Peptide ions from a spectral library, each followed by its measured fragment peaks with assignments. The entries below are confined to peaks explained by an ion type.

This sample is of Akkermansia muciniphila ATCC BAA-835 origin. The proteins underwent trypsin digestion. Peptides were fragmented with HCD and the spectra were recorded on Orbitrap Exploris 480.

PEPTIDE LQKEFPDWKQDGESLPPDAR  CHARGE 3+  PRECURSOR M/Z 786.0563
1184.555 <22> y11; 1167.526 <5> y11-17; 1058.018 <31> y18^2+;
1056.500 <23> y10; 1044.516 <6> b8; 993.964 <13> y17^2+;
985.463 <8> y17-18^2+ M+1; 984.960 <5> y17-18^2+; 941.472 <27> y9;
929.441 <22> y16^2+; 901.446 <6> b15^2+; 858.432 <9> b7;
855.910 <33> y15^2+; 780.050 <5> prec-18^3+; 770.343 <5> int PDWKQD;
755.405 <27> y7; 749.868 <17> y13^2+; 705.679 <9> y18^3+;
668.379 <11> y6; 656.830 <8> y12^2+; 646.356 <20> b5;
555.289 <100> y5; 527.260 <6> int PDWK; 499.288 <22> b4;
481.277 <6> b4-18; 458.235 <10> y4; 405.214 <7> int KEF;
310.140 <11> int PPD; 278.148 <14> y5^2+; 246.156 <67> y2;
242.150 <30> b2; 225.123 <11> b2-17; 175.120 <9> y1;
159.092 <5> immonium W
Match confidence: 0.99

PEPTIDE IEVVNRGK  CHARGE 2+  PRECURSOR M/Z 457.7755
801.457 <46> y7; 783.458 <5> y7-18; 672.415 <100> y6;
655.393 <7> y6-17; 573.345 <45> y5; 474.276 <16> y4;
441.275 <3> b4; 401.236 <12> y7^2+; 392.226 <15> y7-18^2+;
342.206 <5> b3; 336.711 <20> y6^2+; 243.134 <53> b2;
215.139 <40> a2; 147.113 <36> y1; 130.086 <8> y1-17;
129.102 <25> y1-18
Match confidence: 0.99

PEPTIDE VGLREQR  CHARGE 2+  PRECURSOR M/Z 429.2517
758.423 <4> y6; 741.400 <100> y6-17; 684.378 <25> y5-17;
683.382 <19> b6; 666.354 <2> b6-17; 655.389 <13> a6;
571.294 <20> y4-17; 555.325 <53> b5; 538.297 <3> b5-17;
527.330 <29> a5; 432.220 <15> y3; 426.282 <16> b4;
420.738 <60> prec-17^2+; 420.246 <16> prec-18^2+; 414.209 <3> y3-18;
409.257 <2> b4-17; 399.235 <5> int LRE; 379.717 <8> y6^2+;
371.203 <8> y6-17^2+; 351.204 <4> y5^2+; 342.693 <5> y5-17^2+;
303.177 <74> y2; 286.150 <8> y2-17; 285.167 <3> y2-18;
175.119 <32> y1; 171.112 <2> int GL; 158.093 <3> y1-17;
157.097 <6> b2; 143.118 <3> int GL-28; 129.102 <5> a2;
112.087 <16> immonium R-17
Match confidence: 0.99

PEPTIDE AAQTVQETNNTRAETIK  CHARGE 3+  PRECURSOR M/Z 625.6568
1276.661 <13> y11; 1147.605 <14> y10; 866.943 <18> y15^2+;
858.431 <35> y15-17^2+; 802.915 <83> y14^2+; 794.409 <16> y14-17^2+;
793.915 <14> y14-18^2+; 752.394 <65> y13^2+; 702.857 <100> y12^2+;
694.346 <62> y12-17^2+; 693.852 <28> y12-18^2+; 638.828 <44> y11^2+;
574.307 <32> y10^2+; 523.784 <8> y9^2+; 453.245 <10> b5-18;
372.187 <12> b4; 361.246 <9> y3; 354.175 <19> b4-18;
271.141 <20> b3; 260.198 <9> y2; 230.114 <10> int QT;
212.102 <18> int QT-18; 200.102 <11> int AQ; 147.113 <31> y1;
143.082 <33> b2; 130.087 <12> y1-17; 129.102 <43> y1-18;
115.087 <35> a2; 101.071 <57> immonium Q
Match confidence: 0.99

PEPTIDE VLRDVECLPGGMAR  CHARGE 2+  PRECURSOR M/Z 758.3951
1341.671 <21> b13; 1147.525 <51> y11; 1139.582 <20> b11;
1032.495 <42> y10; 933.432 <37> y9; 928.499 <37> b8;
900.501 <19> a8; 804.387 <41> y8; 749.391 <42> prec-18^2+;
712.399 <28> b6; 701.381 <16> y7; 643.811 <14> y12-17^2+;
588.286 <39> y6; 571.265 <26> y6-17; 484.290 <22> b4;
369.262 <21> b3; 185.166 <18> a2; 175.119 <100> y1
Match confidence: 0.99